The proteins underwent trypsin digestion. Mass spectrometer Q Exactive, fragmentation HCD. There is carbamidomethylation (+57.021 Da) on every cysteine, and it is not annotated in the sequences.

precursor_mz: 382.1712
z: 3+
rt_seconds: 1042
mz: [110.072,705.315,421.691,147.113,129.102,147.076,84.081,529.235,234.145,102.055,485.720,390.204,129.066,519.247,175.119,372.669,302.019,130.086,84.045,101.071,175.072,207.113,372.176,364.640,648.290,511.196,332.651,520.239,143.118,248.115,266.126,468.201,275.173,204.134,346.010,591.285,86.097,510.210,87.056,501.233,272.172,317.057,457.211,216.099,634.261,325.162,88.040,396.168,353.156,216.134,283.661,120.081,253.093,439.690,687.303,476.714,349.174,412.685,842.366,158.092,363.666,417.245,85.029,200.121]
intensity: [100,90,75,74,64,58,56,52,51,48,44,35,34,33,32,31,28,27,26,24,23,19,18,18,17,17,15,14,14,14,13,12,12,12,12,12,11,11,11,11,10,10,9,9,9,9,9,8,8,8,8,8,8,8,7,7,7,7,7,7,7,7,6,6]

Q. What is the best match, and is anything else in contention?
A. SSGAHGEEGSAR
Posterior probability: 99%
Close rivals: none

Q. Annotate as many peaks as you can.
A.
- 84.045: imm E-H2O
- 101.071: int. GA-CO
- 102.055: imm E
- 110.072: imm H
- 129.066: int. GA
- 147.076: a2
- 158.092: y1-NH3
- 175.072: b2
- 175.119: y1
- 216.099: int. SGA
- 266.126: int. GAH
- 353.156: y7^2+
- 390.204: y4
- 412.685: y8-H2O^2+
- 421.691: y8^2+
- 457.211: y9^2+
- 476.714: y10-H2O^2+
- 485.720: y10^2+
- 501.233: y5-H2O
- 519.247: y5
- 520.239: y11-H2O^2+
- 529.235: y11^2+
- 648.290: y6
- 687.303: y7-H2O
- 705.315: y7
- 842.366: y8

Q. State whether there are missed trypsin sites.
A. It has none.

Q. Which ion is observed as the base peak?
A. You are looking at imm H at m/z 110.072, which corresponds to the immonium ion of histidine.

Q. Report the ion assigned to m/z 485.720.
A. What appears at m/z 485.720 is y10^2+, namely the last 10 residues (GAHGEEGSAR), charge 2+.